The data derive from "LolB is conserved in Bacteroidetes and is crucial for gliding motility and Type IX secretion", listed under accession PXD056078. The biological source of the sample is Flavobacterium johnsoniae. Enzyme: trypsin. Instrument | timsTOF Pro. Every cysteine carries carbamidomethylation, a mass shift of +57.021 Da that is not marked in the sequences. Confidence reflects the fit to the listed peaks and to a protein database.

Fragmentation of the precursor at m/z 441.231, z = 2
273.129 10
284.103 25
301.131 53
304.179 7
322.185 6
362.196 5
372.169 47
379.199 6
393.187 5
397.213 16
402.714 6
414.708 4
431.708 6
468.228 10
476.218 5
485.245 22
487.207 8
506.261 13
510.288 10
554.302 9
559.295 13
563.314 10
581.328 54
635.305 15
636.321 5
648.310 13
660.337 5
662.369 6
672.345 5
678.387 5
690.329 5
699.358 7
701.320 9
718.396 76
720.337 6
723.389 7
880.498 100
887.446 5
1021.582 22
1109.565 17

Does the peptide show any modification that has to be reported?
No, nothing to report.

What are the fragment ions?
- b2, 301.13
- HAL internal, 322.19
- b3, 372.17
- y3-H2O, 379.20
- y3, 397.21
- b4, 485.25
- y4, 510.29
- y5-H2O, 563.31
- y5, 581.33
- b5, 648.31
- y6, 718.40

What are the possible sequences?
YHALYSK - near certain

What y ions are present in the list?
y3, y4, y5 and y6.

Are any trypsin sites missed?
Count: 0.